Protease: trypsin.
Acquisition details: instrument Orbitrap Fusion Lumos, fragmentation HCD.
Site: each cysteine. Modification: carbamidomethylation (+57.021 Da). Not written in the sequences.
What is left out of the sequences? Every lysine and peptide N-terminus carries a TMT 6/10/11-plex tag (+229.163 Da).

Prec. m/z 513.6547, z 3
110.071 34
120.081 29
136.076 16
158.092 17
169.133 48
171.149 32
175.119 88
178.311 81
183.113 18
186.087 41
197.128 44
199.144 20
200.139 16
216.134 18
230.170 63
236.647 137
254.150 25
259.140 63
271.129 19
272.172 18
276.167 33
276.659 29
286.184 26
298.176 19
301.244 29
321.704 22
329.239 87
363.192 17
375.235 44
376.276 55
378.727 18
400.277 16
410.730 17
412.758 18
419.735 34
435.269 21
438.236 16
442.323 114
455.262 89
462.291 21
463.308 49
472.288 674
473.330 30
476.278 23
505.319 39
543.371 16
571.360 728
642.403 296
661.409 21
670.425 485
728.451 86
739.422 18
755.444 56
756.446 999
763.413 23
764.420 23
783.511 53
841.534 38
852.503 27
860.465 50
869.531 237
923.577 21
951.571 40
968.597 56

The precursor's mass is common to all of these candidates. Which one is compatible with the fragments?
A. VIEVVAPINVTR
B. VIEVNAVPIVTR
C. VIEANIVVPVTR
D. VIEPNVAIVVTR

C

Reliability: 99%
Identified fragments: {"158.092": "y1-17", "169.133": "VP-28 internal", "171.149": "VV-28 internal", "175.119": "y1", "186.087": "AN internal", "197.128": "VP internal", "199.144": "VV internal", "230.170": "whole tag", "236.647": "y4^2", "259.140": "y2-17", "276.167": "y2", "286.184": "y5^2", "298.176": "PVT internal", "301.244": "a1", "329.239": "b1", "375.235": "y3", "442.323": "b2", "455.262": "y4-17", "472.288": "y4", "543.371": "a3", "571.360": "b3", "642.403": "b4", "670.425": "y6", "728.451": "a5", "739.422": "b5-17", "756.446": "b5", "783.511": "y7", "841.534": "a6", "852.503": "b6-17", "869.531": "b6", "951.571": "b7-17", "968.597": "b7"}